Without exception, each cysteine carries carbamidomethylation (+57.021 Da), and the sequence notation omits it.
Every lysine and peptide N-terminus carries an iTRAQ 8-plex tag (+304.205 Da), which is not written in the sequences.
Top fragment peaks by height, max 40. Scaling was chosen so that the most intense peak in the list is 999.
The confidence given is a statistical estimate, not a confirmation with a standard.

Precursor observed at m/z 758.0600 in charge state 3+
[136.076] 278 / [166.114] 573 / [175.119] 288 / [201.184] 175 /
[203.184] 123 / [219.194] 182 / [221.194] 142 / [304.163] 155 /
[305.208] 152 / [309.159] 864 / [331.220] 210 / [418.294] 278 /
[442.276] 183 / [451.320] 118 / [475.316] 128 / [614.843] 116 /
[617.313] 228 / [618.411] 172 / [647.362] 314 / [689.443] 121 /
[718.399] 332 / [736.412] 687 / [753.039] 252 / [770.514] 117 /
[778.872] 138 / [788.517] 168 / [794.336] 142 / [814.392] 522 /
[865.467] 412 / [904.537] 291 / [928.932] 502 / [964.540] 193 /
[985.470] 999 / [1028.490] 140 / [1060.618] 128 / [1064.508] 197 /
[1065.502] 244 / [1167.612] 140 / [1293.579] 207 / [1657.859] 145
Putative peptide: SLLTGQVGFATVEM[+15.9949]VN[+0.9840]ER
Probability correct: 70%
Alternative assignments: another sequence or form (confidence 30%)
Annotation: y1+ 175.119, y2+ 304.163, b3+ 618.411, y6+ 794.336, b6+ 904.537, b8+ 1060.618, y9+ 1065.502

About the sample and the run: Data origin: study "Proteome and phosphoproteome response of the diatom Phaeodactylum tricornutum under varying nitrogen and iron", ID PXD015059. The biological material was derived from Phaeodactylum tricornutum. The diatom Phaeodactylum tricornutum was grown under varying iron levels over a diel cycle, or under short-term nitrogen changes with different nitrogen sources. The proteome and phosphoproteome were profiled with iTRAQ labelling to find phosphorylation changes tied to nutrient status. Conditions of this sample: material: cells. The peptides come from proteins digested with trypsin. Instrument used: LTQ Orbitrap Velos.